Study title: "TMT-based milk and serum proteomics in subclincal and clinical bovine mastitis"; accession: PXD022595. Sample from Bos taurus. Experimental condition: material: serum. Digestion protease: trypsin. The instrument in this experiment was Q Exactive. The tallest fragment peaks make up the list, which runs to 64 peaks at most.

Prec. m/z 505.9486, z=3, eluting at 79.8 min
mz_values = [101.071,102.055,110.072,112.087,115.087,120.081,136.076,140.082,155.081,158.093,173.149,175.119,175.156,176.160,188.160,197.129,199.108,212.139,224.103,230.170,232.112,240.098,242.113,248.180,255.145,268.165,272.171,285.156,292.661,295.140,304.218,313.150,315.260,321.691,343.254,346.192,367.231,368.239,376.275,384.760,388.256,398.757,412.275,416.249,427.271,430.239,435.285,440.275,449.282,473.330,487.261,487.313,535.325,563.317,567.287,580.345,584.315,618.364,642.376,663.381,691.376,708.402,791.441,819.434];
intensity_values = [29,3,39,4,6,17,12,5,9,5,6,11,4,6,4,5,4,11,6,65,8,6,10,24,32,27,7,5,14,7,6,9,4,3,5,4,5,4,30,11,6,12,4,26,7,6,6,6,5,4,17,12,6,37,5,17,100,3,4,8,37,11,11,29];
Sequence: [+229.1629]-WFQQIPGSAPR
Confidence: 0.99
PTMs: a TMT 6/10/11-plex tag on the N-terminus
Theoretical neutral mass: 1514.8197 Da
Precursor mass error: +2.8 ppm
Backbone bonds with an ion: 9 of 10
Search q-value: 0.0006
Order not shown by the fragments: S8-A9
Fragment ions:
584.315 y6
230.170 cleaved tag
691.376 b3
563.317 b2
255.145 y2-NH3
101.071 Imm-Q
819.434 b4
268.165 internal IPG
416.249 b1
120.081 Imm-F
487.261 y5
292.661 y6++
175.119 y1
791.441 a4
242.113 internal PGS
155.081 internal PG
313.150 internal PGSA
663.381 a3
272.171 y2
535.325 a2
224.103 internal PGS-H2O
430.239 y4
388.256 a1
567.287 y6-NH3
158.093 y1-NH3
112.087 Imm-R-NH3